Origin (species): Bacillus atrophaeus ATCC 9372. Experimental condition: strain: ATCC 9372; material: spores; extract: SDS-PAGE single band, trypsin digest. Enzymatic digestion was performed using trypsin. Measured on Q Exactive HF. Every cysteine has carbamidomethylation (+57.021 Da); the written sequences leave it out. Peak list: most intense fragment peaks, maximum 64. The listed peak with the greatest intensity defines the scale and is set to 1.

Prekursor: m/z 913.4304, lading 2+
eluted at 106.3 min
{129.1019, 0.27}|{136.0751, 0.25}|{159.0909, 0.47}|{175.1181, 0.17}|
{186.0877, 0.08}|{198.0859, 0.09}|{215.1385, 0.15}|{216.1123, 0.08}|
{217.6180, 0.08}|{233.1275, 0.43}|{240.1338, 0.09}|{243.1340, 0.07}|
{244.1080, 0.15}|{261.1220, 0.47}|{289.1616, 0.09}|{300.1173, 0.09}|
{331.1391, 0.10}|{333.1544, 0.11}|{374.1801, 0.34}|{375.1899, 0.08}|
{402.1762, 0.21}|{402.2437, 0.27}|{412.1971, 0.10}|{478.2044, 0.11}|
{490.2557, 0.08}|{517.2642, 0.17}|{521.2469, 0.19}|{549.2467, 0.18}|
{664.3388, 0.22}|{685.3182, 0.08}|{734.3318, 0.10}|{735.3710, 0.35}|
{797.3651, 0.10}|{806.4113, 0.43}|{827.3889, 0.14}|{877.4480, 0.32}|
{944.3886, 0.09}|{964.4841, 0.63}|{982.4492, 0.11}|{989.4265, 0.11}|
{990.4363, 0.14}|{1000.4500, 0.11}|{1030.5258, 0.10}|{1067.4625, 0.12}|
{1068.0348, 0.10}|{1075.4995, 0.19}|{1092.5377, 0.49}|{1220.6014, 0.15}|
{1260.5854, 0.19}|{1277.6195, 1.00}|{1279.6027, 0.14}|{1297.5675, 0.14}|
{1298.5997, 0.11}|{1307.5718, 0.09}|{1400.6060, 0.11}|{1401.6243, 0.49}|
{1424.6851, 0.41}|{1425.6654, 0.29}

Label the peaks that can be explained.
{"y1+ +R": 175.1181, "y2+ +N": 289.1616, "y3+ +L": 402.2437, "y5+ +FD": 664.3388, "y6+ +A": 735.3710, "y7+ +A": 806.4113, "y8+ +A": 877.4480, "y9+ +S": 964.4841, "y10+ +Q": 1092.5377, "y11+ +Q": 1220.6014, "y12+ +G": 1277.6195, "y13+ +F": 1424.6851, "b4+": 402.1762, "b5+ +F": 549.2467, "y12-NH3+": 1260.5854, "y14-NH3++": 797.3651, "b3-H2O+": 198.0859, "a4+": 374.1801, "a5+": 521.2469, "int. GQ": 186.0877, "int. GW-CO": 216.1123, "int. GW": 244.1080, "int. SGW": 331.1391, "int. FGQ": 333.1544, "int. SGWF": 478.2044, "immonium W": 159.0909}

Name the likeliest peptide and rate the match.
ASGWFGQQSAAAFDLNR (high, 99%)

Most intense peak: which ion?
The signal at m/z 1277.6195 corresponds to y12+, namely the last 12 residues (GQQSAAAFDLNR), charge 1+.